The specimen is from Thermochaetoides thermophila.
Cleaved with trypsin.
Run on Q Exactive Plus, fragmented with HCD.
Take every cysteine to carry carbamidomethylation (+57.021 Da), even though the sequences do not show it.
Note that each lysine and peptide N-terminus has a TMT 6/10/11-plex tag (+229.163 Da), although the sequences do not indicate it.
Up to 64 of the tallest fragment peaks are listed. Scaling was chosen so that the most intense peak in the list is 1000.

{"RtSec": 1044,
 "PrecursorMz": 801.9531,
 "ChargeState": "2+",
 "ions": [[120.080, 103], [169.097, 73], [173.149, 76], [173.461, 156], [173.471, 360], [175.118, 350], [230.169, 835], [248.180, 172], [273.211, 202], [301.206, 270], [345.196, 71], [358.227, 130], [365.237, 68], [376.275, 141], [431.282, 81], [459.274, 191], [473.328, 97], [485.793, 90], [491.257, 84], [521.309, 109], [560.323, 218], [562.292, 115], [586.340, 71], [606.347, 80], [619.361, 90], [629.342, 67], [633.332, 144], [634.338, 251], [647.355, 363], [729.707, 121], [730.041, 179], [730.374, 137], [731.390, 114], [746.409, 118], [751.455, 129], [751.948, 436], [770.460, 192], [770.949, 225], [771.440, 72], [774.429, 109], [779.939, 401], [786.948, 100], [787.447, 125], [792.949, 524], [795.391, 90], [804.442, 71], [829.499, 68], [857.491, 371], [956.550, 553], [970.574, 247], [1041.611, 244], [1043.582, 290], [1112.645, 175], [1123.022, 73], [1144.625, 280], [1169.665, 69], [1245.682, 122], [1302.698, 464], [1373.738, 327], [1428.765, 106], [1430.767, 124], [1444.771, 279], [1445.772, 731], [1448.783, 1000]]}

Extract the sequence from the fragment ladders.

For the precursor at m/z 801.9531 in charge state 2+, the neutral mass is 1601.892 Da.

In the y series, reading runs from the C-terminus and begins at water plus a proton (19.018):
y1 175.118: +156.100 = R
y ion 491.257: +316.139 = a gap that could be C(+57.02) + R
y ion 562.292: +71.035 = A
y ion 633.332: +71.040 = A
y ion 746.409: +113.077 = L/I
y ion 956.550: +210.141 = a gap that could be L/I + P
y ion 1043.582: +87.032 = S
y ion 1144.625: +101.043 = T
y ion 1245.682: +101.057 = T
y ion 1302.698: +57.016 = G
From: last y ion; to: whole peptide (MH+); difference: 300.20 = A with the terminal +229.16

b series, read from the N-terminus, starting from a proton (1.007):
b1 301.206: +300.199 = A with the terminal +229.16
b2 358.227: +57.021 = G
b3 459.274: +101.047 = T
b4 560.323: +101.049 = T
b5 647.355: +87.032 = S
b7 857.491: +210.136 = a gap that could be L/I + P
b8 970.574: +113.083 = L/I
b9 1041.611: +71.037 = A
b10 1112.645: +71.034 = A
b11 1169.665: +57.020 = G

From b 1169.665, y 175.118 and the neutral mass: 259.12 = a gap, not read here

Combined: AGTTS[210.136]LAAG[259.12]R. These steps give only the mass of each gap. Leu and Ile weigh the same, so both are written L.

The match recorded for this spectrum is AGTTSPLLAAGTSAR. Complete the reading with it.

210.136 Da is PL, whose residues add up to 210.137.
259.12 Da is TSA, whose residues add up to 259.117.
Whole peptide: calculated 1601.894 Da, measured 1601.892.

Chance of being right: 99%
Matched peaks:
- 175.118: y1
- 230.169: tag ion
- 273.211: a1
- 301.206: b1
- 358.227: b2
- 431.282: a3
- 459.274: b3
- 491.257: y5
- 560.323: b4
- 562.292: y6
- 619.361: a5
- 629.342: b5-H2O
- 633.332: y7
- 647.355: b5
- 746.409: y8
- 792.949: precursor-H2O^2+
- 829.499: a7
- 857.491: b7
- 956.550: y10
- 970.574: b8
- 1041.611: b9
- 1043.582: y11
- 1112.645: b10
- 1144.625: y12
- 1169.665: b11
- 1245.682: y13
- 1302.698: y14